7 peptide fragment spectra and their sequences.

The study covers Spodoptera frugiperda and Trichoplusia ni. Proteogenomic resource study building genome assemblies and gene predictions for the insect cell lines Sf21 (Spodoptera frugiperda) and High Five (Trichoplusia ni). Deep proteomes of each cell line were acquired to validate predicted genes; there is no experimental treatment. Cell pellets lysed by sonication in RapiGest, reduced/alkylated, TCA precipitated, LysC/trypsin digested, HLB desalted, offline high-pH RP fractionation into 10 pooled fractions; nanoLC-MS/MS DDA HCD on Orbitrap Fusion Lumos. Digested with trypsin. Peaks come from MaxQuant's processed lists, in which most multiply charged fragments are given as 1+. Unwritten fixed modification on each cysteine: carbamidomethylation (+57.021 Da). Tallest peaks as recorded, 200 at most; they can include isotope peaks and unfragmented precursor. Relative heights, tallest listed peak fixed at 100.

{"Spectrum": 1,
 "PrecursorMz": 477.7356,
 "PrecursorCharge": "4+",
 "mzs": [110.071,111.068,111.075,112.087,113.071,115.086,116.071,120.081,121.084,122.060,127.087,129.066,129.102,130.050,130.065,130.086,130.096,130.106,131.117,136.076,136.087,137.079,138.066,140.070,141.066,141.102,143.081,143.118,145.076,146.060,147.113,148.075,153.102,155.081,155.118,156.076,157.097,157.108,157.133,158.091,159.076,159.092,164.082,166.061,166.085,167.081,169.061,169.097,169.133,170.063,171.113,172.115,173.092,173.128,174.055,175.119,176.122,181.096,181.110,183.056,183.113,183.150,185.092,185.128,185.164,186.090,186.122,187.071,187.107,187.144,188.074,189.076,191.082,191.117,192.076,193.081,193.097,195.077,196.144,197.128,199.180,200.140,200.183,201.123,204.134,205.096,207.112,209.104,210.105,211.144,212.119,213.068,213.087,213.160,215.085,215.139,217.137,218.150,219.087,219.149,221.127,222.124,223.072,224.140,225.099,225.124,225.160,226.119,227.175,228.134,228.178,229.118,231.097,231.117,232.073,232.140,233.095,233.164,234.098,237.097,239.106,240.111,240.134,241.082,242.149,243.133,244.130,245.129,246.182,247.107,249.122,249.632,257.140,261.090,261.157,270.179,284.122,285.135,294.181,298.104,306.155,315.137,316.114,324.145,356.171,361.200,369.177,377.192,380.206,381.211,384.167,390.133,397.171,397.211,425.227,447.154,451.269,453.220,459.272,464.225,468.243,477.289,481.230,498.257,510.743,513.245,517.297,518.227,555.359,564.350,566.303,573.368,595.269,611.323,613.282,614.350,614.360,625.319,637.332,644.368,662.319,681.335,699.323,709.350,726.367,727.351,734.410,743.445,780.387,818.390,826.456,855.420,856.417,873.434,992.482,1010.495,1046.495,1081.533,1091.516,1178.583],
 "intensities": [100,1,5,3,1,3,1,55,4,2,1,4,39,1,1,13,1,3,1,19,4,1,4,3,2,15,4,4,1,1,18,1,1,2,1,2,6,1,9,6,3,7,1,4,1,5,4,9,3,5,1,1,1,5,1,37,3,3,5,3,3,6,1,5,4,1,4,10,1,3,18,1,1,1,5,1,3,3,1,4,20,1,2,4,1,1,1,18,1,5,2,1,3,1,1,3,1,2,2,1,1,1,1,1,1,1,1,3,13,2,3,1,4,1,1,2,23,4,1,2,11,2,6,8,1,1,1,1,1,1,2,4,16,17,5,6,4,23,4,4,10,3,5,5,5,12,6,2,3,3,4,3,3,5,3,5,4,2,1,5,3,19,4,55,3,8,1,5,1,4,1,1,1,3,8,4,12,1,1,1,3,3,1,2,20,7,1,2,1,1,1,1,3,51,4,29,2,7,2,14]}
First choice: MEEGVLAPAHFLDHWR, probability 99%
Interpreted peaks:
* 175.12 = y1
* 361.20 = y2
* 498.26 = y3
* 249.63 = y3^2
* 613.28 = y4
* 205.10 = y4^3
* 726.37 = y5
* 873.43 = y6
* 1010.50 = y7
* 1081.53 = y8
* 1178.58 = y9
* 625.32 = y10^2
* 261.09 = b2
* 390.13 = b3
* 447.15 = b4
* 157.11 = y1-H2O
* 158.09 = y1-NH3
* 481.23 = y3-NH3
* 595.27 = y4-H2O
* 855.42 = y6-H2O
* 856.42 = y6-NH3
* 992.48 = y7-H2O
* 233.10 = a2
* 129.10 = GV-CO internal
* 141.10 = AP-CO internal
* 157.10 = GV internal
* 157.13 = LA-CO internal
* 159.08 = EG-CO internal
* 169.06 = EG-H2O internal
* 169.10 = AP internal
* 181.11 = AH-CO internal
* 185.13 = LA internal
* 185.16 = VL-CO internal
* 187.07 = EG internal
* 201.12 = LD-CO internal
* 209.10 = AH internal
* 213.16 = VL internal
* 229.12 = LD internal
* 240.13 = APA internal
* 257.14 = HF-CO internal
* 270.18 = GVL internal
* 285.14 = HF internal
* 298.10 = EEG-H2O internal
* 306.16 = PAH internal
* 316.11 = EEG internal
* 324.15 = HW internal
* 356.17 = AHF internal
* 377.19 = APAH internal
* 513.25 = HFLD internal
* 681.34 = PAHFLD internal
* 110.07 = imm. H
* 112.09 = imm. R-NH3
* 120.08 = imm. F
* 159.09 = imm. W
* 111.08 = imm. H 13C
* 121.08 = imm. F 13C
* 176.12 = y1 13C
* 210.11 = AH internal 13C
* 234.10 = a2 13C

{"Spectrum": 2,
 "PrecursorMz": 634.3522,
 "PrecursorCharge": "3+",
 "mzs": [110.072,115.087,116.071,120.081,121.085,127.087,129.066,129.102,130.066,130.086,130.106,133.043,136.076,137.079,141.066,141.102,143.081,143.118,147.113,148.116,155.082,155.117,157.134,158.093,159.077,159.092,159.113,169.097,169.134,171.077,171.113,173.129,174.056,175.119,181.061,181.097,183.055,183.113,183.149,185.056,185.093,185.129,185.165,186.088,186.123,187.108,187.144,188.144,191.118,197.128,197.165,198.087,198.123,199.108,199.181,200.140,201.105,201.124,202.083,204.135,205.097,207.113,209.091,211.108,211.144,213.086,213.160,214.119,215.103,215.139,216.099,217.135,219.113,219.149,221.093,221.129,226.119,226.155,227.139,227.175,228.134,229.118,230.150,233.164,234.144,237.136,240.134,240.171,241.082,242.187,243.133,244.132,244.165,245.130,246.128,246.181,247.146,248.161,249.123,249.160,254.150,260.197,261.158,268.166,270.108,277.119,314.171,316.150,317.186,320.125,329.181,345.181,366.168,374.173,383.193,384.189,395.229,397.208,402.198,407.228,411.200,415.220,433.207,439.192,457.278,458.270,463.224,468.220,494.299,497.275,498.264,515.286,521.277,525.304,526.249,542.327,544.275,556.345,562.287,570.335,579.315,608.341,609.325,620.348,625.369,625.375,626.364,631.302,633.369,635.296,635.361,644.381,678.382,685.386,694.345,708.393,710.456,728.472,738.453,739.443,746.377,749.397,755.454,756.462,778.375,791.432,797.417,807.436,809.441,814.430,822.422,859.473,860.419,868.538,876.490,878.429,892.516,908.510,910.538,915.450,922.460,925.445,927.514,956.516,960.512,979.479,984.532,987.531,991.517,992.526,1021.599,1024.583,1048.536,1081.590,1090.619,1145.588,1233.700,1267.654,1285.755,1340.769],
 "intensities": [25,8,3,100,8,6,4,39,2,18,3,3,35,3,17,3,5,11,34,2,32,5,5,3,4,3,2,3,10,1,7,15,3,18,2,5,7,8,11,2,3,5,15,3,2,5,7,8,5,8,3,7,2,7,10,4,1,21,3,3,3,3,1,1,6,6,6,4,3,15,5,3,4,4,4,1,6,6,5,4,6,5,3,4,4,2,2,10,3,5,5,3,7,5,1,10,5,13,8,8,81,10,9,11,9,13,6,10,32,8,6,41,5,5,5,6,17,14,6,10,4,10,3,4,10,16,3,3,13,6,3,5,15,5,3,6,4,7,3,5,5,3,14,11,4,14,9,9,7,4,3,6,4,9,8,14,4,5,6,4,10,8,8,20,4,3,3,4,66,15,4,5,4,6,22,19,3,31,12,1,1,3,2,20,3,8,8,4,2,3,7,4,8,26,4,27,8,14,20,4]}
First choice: KLSVNTIPGIEEVNM(ox)IK, probability 90%
Interpreted peaks:
* 147.11 = y1
* 260.20 = y2
* 407.23 = y3
* 521.28 = y4
* 620.35 = y5
* 878.43 = y7
* 991.52 = y8
* 1048.54 = y9
* 1145.59 = y10
* 242.19 = b2
* 542.33 = b5
* 756.46 = b7
* 910.54 = b9
* 129.10 = y1-H2O
* 130.09 = y1-NH3
* 457.28 = y4-CH4SO
* 556.35 = y5-CH4SO
* 685.39 = y6-CH4SO
* 814.43 = y7-CH4SO
* 860.42 = y7-H2O
* 927.51 = y8-CH4SO
* 984.53 = y9-CH4SO
* 1081.59 = y10-CH4SO
* 525.30 = b5-NH3
* 625.38 = b6-H2O
* 738.45 = b7-H2O
* 739.44 = b7-NH3
* 892.52 = b9-H2O
* 130.11 = y1-H2O 13C
* 148.12 = y1 13C
* 992.53 = y8 13C

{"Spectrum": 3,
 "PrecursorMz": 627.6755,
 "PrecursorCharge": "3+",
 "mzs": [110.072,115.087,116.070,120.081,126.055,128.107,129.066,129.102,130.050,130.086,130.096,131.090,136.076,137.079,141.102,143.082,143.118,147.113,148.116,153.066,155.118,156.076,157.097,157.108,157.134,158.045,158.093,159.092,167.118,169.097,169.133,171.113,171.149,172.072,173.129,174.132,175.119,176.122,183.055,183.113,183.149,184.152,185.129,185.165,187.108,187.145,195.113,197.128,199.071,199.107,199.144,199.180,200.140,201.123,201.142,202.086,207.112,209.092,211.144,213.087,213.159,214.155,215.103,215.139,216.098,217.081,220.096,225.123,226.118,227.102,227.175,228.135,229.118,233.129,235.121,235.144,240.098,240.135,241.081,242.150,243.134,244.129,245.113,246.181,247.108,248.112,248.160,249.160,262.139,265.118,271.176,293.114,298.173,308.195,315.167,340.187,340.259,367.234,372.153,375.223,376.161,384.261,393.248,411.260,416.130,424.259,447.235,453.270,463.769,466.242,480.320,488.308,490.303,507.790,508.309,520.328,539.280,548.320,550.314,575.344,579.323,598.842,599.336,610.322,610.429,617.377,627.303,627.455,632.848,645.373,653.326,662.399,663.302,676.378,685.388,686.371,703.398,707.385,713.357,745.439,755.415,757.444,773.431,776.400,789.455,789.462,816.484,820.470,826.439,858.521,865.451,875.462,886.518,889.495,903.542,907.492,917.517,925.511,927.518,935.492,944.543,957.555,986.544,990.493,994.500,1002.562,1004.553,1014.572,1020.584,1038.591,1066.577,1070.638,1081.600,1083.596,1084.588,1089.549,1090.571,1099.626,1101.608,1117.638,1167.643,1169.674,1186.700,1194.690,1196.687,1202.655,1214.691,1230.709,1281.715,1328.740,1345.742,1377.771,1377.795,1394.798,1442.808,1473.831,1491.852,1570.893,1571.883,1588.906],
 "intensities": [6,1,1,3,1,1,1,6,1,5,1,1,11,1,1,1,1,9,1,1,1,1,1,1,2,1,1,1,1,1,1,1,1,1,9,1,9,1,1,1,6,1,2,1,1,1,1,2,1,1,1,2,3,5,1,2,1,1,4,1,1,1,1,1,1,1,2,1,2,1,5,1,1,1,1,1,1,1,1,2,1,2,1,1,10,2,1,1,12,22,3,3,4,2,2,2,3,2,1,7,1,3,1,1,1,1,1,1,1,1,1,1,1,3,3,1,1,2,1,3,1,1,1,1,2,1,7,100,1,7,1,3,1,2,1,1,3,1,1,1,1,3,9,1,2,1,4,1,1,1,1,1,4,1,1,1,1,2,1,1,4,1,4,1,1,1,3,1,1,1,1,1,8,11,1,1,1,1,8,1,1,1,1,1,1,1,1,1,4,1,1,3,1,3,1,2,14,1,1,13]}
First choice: EYPPLSLHQLQSIIDK, probability 99%
Interpreted peaks:
* 147.11 = y1
* 262.14 = y2
* 375.22 = y3
* 488.31 = y4
* 575.34 = y5
* 703.40 = y6
* 816.48 = y7
* 944.54 = y8
* 1081.60 = y9
* 1194.69 = y10
* 1281.72 = y11
* 1394.80 = y12
* 1491.85 = y13
* 1588.91 = y14
* 293.11 = b2
* 129.10 = y1-H2O
* 130.09 = y1-NH3
* 244.13 = y2-H2O
* 245.11 = y2-NH3
* 685.39 = y6-H2O
* 686.37 = y6-NH3
* 927.52 = y8-NH3
* 463.77 = y8-H2O^2
* 632.85 = y11-NH3^2
* 1377.77 = y12-NH3
* 1473.83 = y13-H2O
* 1570.89 = y14-H2O
* 1571.88 = y14-NH3
* 372.15 = b3-H2O
* 265.12 = a2
* 167.12 = PP-CO internal
* 173.13 = LS-CO internal
* 183.11 = LS-H2O internal
* 183.15 = PL-CO internal
* 195.11 = PP internal
* 199.18 = II-CO internal
* 201.12 = LS internal
* 211.14 = PL internal
* 214.16 = QL-CO internal
* 216.10 = QS internal
* 227.18 = II internal
* 229.12 = ID internal
* 242.15 = QL internal
* 298.17 = PLS internal
* 308.20 = PPL internal
* 411.26 = PLSL internal
* 466.24 = SLHQ internal
* 548.32 = PLSLH internal
* 645.37 = PPLSLH internal
* 676.38 = PLSLHQ internal
* 110.07 = imm. H
* 136.08 = imm. Y
* 131.09 = y1-NH3 13C
* 137.08 = imm. Y 13C
* 148.12 = y1 13C
* 174.13 = LS-CO internal 13C
* 184.15 = PL-CO internal 13C

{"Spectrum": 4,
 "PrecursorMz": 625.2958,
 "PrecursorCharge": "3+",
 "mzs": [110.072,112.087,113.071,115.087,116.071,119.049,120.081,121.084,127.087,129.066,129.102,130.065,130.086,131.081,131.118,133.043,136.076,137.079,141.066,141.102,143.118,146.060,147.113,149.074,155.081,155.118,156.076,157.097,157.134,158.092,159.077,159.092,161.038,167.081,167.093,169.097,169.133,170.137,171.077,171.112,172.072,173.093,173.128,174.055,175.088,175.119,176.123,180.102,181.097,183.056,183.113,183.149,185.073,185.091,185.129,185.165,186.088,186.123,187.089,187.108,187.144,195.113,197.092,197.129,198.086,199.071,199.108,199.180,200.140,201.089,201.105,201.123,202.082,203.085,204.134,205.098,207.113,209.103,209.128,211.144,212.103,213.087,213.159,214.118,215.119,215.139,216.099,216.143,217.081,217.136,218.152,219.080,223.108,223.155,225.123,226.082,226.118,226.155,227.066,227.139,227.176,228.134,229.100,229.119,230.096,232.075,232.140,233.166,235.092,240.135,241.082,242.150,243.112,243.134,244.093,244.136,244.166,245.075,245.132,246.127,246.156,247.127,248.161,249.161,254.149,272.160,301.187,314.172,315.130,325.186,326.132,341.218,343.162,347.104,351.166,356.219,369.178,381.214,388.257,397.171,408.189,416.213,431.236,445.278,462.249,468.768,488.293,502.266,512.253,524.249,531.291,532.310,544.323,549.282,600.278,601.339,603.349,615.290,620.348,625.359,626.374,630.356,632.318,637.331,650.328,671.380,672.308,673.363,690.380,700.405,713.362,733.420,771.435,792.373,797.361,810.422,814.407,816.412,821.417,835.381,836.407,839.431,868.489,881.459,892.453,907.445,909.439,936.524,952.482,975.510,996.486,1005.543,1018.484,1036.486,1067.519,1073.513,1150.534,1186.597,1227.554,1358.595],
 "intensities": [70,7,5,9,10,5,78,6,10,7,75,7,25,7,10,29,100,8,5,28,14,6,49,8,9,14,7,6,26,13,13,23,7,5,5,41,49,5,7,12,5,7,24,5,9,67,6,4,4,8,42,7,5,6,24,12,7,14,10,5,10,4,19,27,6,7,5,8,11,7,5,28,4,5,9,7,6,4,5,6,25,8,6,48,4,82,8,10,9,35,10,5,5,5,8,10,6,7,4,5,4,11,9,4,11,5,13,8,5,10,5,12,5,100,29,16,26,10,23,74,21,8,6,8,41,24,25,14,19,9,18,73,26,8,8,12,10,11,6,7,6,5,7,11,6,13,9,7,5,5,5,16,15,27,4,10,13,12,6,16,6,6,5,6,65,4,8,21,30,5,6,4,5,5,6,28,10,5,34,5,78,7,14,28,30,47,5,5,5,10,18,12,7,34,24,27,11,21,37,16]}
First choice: LSALMMCADAHELQQR, probability 99%
Interpreted peaks:
* 175.12 = y1
* 431.24 = y3
* 544.32 = y4
* 673.36 = y5
* 810.42 = y6
* 881.46 = y7
* 996.49 = y8
* 1067.52 = y9
* 1227.55 = y10
* 1358.60 = y11
* 201.12 = b2
* 272.16 = b3
* 158.09 = y1-NH3
* 183.11 = b2-H2O
* 254.15 = b3-H2O
* 173.13 = a2
* 244.17 = a3
* 110.07 = imm. H
* 112.09 = imm. R-NH3
* 133.04 = imm. C(cam)
* 176.12 = y1 13C

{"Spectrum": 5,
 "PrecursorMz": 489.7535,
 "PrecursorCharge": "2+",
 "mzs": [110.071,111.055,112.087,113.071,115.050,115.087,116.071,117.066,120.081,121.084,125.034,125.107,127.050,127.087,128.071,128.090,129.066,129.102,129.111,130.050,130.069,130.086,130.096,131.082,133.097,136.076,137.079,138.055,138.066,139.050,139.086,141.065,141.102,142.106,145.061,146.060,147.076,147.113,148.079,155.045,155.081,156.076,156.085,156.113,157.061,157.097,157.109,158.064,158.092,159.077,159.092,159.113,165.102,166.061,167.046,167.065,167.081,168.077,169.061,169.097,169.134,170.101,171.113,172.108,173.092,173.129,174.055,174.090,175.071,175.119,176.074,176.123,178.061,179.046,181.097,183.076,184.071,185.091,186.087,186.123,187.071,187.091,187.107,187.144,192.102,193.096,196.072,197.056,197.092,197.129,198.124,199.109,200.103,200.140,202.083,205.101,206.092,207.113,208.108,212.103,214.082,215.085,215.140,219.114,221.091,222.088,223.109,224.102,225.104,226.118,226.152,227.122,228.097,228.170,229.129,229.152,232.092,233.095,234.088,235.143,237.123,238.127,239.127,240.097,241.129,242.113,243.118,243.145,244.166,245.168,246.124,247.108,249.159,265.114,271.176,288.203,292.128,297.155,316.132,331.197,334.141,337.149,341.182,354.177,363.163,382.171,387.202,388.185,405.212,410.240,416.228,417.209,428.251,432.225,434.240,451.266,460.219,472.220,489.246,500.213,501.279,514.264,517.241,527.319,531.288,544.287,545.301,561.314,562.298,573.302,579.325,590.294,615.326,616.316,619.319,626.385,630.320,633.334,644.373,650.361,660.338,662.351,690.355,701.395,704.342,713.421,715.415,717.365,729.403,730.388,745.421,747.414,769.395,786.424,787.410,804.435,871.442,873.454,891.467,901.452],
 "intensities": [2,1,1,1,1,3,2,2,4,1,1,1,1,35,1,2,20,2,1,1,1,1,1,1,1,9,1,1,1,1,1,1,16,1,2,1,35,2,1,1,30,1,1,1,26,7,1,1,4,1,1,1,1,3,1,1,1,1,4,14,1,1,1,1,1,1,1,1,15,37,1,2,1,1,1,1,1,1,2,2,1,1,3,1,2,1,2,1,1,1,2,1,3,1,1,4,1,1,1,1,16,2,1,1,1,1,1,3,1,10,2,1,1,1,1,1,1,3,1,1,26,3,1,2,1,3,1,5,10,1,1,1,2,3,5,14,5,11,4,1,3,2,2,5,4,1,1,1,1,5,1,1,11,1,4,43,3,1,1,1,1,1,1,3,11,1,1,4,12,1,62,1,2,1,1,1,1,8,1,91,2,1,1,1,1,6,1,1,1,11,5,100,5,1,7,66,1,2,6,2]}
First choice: SSGPAQYLR, probability 99%
Interpreted peaks:
* 175.12 = y1
* 288.20 = y2
* 451.27 = y3
* 579.33 = y4
* 650.36 = y5
* 747.41 = y6
* 804.44 = y7
* 891.47 = y8
* 175.07 = b2
* 232.09 = b3
* 157.11 = y1-H2O
* 158.09 = y1-NH3
* 271.18 = y2-NH3
* 434.24 = y3-NH3
* 561.31 = y4-H2O
* 562.30 = y4-NH3
* 633.33 = y5-NH3
* 730.39 = y6-NH3
* 787.41 = y7-NH3
* 873.45 = y8-H2O
* 157.06 = b2-H2O
* 214.08 = b3-H2O
* 382.17 = b5-H2O
* 147.08 = a2
* 117.07 = SG-CO internal
* 127.05 = SG-H2O internal
* 127.09 = GP-CO internal
* 141.10 = PA-CO internal
* 145.06 = SG internal
* 155.08 = GP internal
* 169.10 = PA internal
* 172.11 = AQ-CO internal
* 200.10 = AQ internal
* 224.10 = SGP-H2O internal
* 226.12 = GPA internal
* 242.11 = SGP internal
* 292.13 = QY internal
* 297.16 = PAQ internal
* 354.18 = GPAQ internal
* 405.21 = QYL internal
* 460.22 = PAQY internal
* 573.30 = PAQYL internal
* 112.09 = imm. R-NH3
* 136.08 = imm. Y
* 128.09 = GP-CO internal 13C
* 137.08 = imm. Y 13C
* 142.11 = PA-CO internal 13C
* 148.08 = a2 13C
* 156.09 = GP internal 13C
* 158.06 = b2-H2O 13C
* 170.10 = PA internal 13C
* 176.07 = b2 13C
* 176.12 = y1 13C
* 215.09 = b3-H2O 13C
* 225.10 = SGP-H2O internal 13C
* 227.12 = GPA internal 13C
* 243.12 = SGP internal 13C

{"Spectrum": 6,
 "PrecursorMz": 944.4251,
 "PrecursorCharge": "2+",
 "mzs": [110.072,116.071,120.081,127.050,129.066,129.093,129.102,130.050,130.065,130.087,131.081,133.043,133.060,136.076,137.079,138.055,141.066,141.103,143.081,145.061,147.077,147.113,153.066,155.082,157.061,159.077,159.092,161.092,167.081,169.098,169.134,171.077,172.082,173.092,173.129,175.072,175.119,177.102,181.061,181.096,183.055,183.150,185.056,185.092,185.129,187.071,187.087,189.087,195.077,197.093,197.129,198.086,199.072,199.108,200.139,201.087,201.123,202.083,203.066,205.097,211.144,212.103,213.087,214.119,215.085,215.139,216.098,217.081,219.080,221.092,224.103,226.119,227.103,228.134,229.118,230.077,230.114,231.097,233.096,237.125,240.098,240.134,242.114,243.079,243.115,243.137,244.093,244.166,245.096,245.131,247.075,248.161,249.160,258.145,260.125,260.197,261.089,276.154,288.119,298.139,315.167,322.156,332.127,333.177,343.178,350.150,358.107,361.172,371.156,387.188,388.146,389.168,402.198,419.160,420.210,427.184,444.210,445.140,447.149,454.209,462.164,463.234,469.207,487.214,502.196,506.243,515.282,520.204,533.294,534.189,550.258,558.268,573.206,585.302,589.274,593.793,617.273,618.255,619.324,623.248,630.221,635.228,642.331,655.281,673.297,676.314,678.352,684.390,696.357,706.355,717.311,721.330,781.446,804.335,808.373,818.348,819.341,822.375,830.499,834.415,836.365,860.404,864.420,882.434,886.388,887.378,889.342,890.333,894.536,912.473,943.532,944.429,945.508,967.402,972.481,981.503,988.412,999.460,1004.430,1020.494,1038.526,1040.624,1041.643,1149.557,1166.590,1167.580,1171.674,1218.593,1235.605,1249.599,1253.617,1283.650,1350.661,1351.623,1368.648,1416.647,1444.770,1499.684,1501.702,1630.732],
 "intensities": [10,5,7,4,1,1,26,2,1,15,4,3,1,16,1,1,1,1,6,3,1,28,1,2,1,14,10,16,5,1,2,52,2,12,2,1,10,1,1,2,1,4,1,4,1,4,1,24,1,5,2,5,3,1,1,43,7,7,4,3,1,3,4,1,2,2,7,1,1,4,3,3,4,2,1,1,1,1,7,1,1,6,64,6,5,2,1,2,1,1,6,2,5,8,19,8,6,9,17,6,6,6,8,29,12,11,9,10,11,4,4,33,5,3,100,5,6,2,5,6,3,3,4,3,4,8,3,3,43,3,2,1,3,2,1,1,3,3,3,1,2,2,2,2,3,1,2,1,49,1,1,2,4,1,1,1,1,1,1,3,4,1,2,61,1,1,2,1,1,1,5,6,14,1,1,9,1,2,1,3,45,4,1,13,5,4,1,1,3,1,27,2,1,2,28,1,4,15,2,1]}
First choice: TSAEMDSQGVWYISGEK, probability 99%
Interpreted peaks:
* 147.11 = y1
* 276.15 = y2
* 333.18 = y3
* 420.21 = y4
* 533.29 = y5
* 696.36 = y6
* 882.43 = y7
* 981.50 = y8
* 1038.53 = y9
* 1166.59 = y10
* 1253.62 = y11
* 1368.65 = y12
* 1499.68 = y13
* 189.09 = b2
* 260.13 = b3
* 389.17 = b4
* 520.20 = b5
* 635.23 = b6
* 129.10 = y1-H2O
* 130.09 = y1-NH3
* 258.15 = y2-H2O
* 315.17 = y3-H2O
* 402.20 = y4-H2O
* 515.28 = y5-H2O
* 678.35 = y6-H2O
* 864.42 = y7-H2O
* 1149.56 = y10-NH3
* 1235.61 = y11-H2O
* 1351.62 = y12-NH3
* 676.31 = y12-NH3^2
* 171.08 = b2-H2O
* 242.11 = b3-H2O
* 371.16 = b4-H2O
* 502.20 = b5-H2O
* 889.34 = b9-H2O
* 988.41 = b10-H2O
* 161.09 = a2
* 361.17 = a4
* 944.43 = parent^2
* 127.05 = SG-H2O internal
* 131.08 = SA-CO internal
* 141.07 = SA-H2O internal
* 145.06 = SG internal
* 159.08 = SA internal
* 173.09 = AE-CO internal
* 173.13 = IS-CO internal
* 175.07 = DS-CO internal
* 185.06 = DS-H2O internal
* 187.07 = GE internal
* 198.09 = SQ-H2O internal
* 201.09 = AE internal
* 201.12 = IS internal
* 203.07 = DS internal
* 216.10 = SQ internal
* 219.08 = MD-CO internal
* 233.10 = EM-CO internal
* 243.08 = EM-H2O internal
* 247.08 = MD internal
* 261.09 = EM internal
* 288.12 = SAE internal
* 322.16 = WY-CO internal
* 332.13 = AEM internal
* 343.18 = GVW internal
* 350.15 = WY internal
* 387.19 = ISGE internal
* 388.15 = DSQG internal
* 419.16 = SAEM internal
* 462.16 = MDSQ internal
* 463.23 = WYI internal
* 506.24 = GVWY internal
* 136.08 = imm. Y
* 159.09 = imm. W
* 137.08 = imm. Y 13C
* 172.08 = b2-H2O 13C
* 243.12 = b3-H2O 13C

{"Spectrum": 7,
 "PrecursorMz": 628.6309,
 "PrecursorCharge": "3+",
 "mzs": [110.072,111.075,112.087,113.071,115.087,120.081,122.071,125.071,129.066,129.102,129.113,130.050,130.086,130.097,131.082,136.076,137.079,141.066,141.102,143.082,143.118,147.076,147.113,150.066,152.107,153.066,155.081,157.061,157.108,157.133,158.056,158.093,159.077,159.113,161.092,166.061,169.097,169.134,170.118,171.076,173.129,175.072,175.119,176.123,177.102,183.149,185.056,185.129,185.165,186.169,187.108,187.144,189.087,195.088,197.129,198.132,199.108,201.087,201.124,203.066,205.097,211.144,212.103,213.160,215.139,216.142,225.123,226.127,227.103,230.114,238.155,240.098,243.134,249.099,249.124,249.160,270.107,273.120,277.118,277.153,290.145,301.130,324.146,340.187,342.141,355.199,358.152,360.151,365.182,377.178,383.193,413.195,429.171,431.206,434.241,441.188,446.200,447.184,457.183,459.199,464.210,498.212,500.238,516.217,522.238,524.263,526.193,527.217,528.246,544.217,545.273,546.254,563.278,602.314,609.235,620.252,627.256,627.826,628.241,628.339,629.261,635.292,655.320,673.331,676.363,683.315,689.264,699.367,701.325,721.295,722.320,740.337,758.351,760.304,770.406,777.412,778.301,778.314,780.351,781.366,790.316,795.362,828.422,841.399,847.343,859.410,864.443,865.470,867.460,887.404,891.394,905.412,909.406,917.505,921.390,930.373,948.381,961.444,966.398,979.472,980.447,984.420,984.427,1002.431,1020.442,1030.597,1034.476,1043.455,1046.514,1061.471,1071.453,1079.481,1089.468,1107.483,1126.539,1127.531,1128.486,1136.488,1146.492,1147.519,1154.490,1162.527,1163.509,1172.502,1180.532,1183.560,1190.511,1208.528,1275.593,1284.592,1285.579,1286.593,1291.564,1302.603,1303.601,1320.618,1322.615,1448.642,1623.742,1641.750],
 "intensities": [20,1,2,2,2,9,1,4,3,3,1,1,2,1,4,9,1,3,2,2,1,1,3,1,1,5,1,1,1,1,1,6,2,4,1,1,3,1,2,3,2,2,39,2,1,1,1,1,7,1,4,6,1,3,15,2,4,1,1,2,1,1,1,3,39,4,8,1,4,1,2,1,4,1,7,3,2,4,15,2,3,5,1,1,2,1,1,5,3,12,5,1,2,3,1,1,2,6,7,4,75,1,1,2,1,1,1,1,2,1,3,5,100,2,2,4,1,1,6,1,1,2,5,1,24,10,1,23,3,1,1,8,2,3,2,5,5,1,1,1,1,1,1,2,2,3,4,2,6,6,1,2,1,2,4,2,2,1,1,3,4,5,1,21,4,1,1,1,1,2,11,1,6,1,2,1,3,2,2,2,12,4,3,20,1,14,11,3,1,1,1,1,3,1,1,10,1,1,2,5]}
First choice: ELGTYHGFDSTIVSSDR, probability 99%
Interpreted peaks:
* 175.12 = y1
* 290.15 = y2
* 377.18 = y3
* 464.21 = y4
* 563.28 = y5
* 676.36 = y6
* 777.41 = y7
* 864.44 = y8
* 979.47 = y9
* 1126.54 = y10
* 1183.56 = y11
* 1320.62 = y12
* 1641.75 = y15
* 243.13 = b2
* 701.33 = b6
* 758.35 = b7
* 905.41 = b8
* 1020.44 = b9
* 1107.48 = b10
* 1208.53 = b11
* 157.11 = y1-H2O
* 158.09 = y1-NH3
* 273.12 = y2-NH3
* 360.15 = y3-NH3
* 446.20 = y4-H2O
* 447.18 = y4-NH3
* 545.27 = y5-H2O
* 1302.60 = y12-H2O
* 1623.74 = y15-H2O
* 225.12 = b2-H2O
* 383.19 = b4-H2O
* 546.25 = b5-H2O
* 683.32 = b6-H2O
* 740.34 = b7-H2O
* 887.40 = b8-H2O
* 1002.43 = b9-H2O
* 1089.47 = b10-H2O
* 1190.51 = b11-H2O
* 1303.60 = b12-H2O
* 215.14 = a2
* 673.33 = a6
* 1079.48 = a10
* 1180.53 = a11
* 131.08 = GT-CO internal
* 141.07 = GT-H2O internal
* 147.08 = SS-CO internal
* 157.06 = SS-H2O internal
* 159.08 = GT internal
* 159.11 = VS-CO internal
* 161.09 = ST-CO internal
* 169.10 = VS-H2O internal
* 171.08 = ST-H2O internal
* 175.07 = SS internal
* 177.10 = GF-CO internal
* 185.06 = DS-H2O internal
* 185.17 = IV-CO internal
* 187.11 = VS internal
* 189.09 = ST internal
* 195.09 = HG internal
* 203.07 = DS internal
* 205.10 = GF internal
* 213.16 = IV internal
* 301.13 = YH internal
* 358.15 = YHG internal
* 457.18 = HGFD internal
* 459.20 = GTYH internal
* 110.07 = imm. H
* 112.09 = imm. R-NH3
* 120.08 = imm. F
* 129.11 = imm. R
* 136.08 = imm. Y
* 111.08 = imm. H 13C
* 137.08 = imm. Y 13C
* 176.12 = y1 13C
* 186.17 = IV-CO internal 13C
* 216.14 = a2 13C
* 226.13 = b2-H2O 13C